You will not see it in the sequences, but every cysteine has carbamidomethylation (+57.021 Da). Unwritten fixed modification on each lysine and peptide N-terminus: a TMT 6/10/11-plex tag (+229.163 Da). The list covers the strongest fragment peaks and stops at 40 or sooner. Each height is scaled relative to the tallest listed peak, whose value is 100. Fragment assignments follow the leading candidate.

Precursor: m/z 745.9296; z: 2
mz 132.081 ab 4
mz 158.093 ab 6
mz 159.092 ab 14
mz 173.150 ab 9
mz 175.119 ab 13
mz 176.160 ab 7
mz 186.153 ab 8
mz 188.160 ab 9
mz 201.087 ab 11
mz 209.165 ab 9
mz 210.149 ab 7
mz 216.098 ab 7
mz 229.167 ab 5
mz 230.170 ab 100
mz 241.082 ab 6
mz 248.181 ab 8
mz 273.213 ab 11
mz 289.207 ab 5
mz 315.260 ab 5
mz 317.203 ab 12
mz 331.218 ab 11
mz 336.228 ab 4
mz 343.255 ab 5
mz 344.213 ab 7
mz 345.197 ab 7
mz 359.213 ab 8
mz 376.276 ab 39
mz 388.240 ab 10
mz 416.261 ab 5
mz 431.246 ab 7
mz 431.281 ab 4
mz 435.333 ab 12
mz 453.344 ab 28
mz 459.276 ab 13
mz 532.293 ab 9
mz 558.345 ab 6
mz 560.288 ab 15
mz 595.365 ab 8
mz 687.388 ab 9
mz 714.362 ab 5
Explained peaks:
m/z 230.170: cleaved tag
m/z 289.207: a1
m/z 317.203: b1
m/z 376.276: y1
m/z 388.240: b2
m/z 431.281: a3
m/z 459.276: b3
m/z 558.345: b4
m/z 687.388: b5
Match: SAAVELAEDK
Certainty: 99%
Close rivals: none close
Mods: only the fixed ones; Theoretical neutral mass: 1489.8394 Da; Mass error: +3.5 ppm; Intensity explained: 42%; Cleavages seen: 6 of 9; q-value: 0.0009; Precursor neutral mass: 1489.845 Da; Order taken from the database: L6-D9

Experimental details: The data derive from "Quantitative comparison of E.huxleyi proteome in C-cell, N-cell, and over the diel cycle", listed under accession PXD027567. Sample origin: Emiliania huxleyi. The sample was digested using trypsin. Data were collected with HCD fragmentation on Q Exactive HF.